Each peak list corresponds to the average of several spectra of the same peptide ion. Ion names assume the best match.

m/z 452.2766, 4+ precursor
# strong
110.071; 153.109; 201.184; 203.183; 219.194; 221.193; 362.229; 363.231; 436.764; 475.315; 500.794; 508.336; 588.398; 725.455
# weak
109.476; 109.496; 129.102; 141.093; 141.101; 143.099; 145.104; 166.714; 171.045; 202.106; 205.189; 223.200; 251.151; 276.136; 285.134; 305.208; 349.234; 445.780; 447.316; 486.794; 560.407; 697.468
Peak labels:
508.336  y2
362.229  b1
475.315  b2
588.398  b3
725.455  b4
363.231  b4^2+
436.764  b5^2+
500.794  b6^2+
447.316  a2
560.407  a3
697.468  a4
251.151  int. LH
276.136  int. FQ
285.134  int. HF
110.071  Imm-H
305.208  cleaved tag
Top candidate: [iTRAQ8plex]-GLLHFQINAGK[iTRAQ8plex] 0.99
Modified residues: an iTRAQ 8-plex tag on the N-terminus and an iTRAQ 8-plex tag on K11; Matched intensity: 65%; Bond coverage: 7 of 10; Protein match: Germin-like protein subfamily 3 member 1 (GLP1, P94040); Order taken from the database: I7-A9, G10-K11

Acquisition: The sample was sourced from Arabidopsis thaliana. Fragmentation was done with HCD.